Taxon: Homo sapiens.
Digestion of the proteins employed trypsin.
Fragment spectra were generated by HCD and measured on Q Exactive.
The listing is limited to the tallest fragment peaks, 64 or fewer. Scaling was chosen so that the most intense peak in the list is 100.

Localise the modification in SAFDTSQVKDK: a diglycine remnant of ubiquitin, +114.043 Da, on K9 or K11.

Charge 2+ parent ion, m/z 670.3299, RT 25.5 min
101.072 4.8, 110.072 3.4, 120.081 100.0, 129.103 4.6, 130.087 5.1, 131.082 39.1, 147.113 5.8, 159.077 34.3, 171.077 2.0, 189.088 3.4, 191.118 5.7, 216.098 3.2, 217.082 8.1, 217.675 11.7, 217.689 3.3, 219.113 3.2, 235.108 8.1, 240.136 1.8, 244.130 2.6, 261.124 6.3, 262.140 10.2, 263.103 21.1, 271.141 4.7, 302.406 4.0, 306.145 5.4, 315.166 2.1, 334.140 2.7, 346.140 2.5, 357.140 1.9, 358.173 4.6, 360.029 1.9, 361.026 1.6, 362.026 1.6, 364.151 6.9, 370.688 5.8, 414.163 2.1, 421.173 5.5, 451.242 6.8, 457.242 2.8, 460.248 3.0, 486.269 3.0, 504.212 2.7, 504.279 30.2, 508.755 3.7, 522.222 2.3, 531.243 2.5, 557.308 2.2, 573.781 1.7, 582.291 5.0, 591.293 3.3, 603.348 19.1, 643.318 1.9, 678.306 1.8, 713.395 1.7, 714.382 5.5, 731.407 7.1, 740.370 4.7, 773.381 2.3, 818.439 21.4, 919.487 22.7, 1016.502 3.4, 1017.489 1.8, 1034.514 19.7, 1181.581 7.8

The ions y1 at 147.113 and y2 at 262.140 fit K9 and not K11. The answer is K9, corresponding to SAFDTSQVK[GG]DK.

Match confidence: very strong
Peak annotations:
m/z 101.072: immonium Q
m/z 120.081: immonium F
m/z 129.103: y1-H2O
m/z 130.087: y1-NH3
m/z 131.082: a2
m/z 147.113: y1
m/z 159.077: b2
m/z 171.077: internal-TS-H2O
m/z 189.088: internal-TS
m/z 191.118: internal-AF-CO
m/z 216.098: internal-SQ
m/z 217.082: internal-DT
m/z 219.113: internal-AF
m/z 235.108: internal-FD-CO
m/z 244.130: y2-H2O
m/z 262.140: y2
m/z 263.103: internal-FD
m/z 306.145: b3
m/z 315.166: internal-SQV
m/z 334.140: internal-AFD
m/z 346.140: internal-FDT-H2O
m/z 358.173: internal-K[GG]D
m/z 364.151: internal-FDT
m/z 421.173: b4
m/z 451.242: y7-H2O++
m/z 457.242: internal-VK[GG]D
m/z 460.248: y7++
m/z 486.269: y3-H2O
m/z 504.212: b5-H2O
m/z 504.279: y3
m/z 508.755: y8-H2O++
m/z 522.222: b5
m/z 557.308: internal-SQVK[GG]
m/z 582.291: y9-H2O++
m/z 591.293: y9++
m/z 603.348: y4
m/z 713.395: y5-H2O
m/z 714.382: y5-NH3
m/z 731.407: y5
m/z 818.439: y6
m/z 919.487: y7
m/z 1016.502: y8-H2O
m/z 1017.489: y8-NH3
m/z 1034.514: y8
m/z 1181.581: y9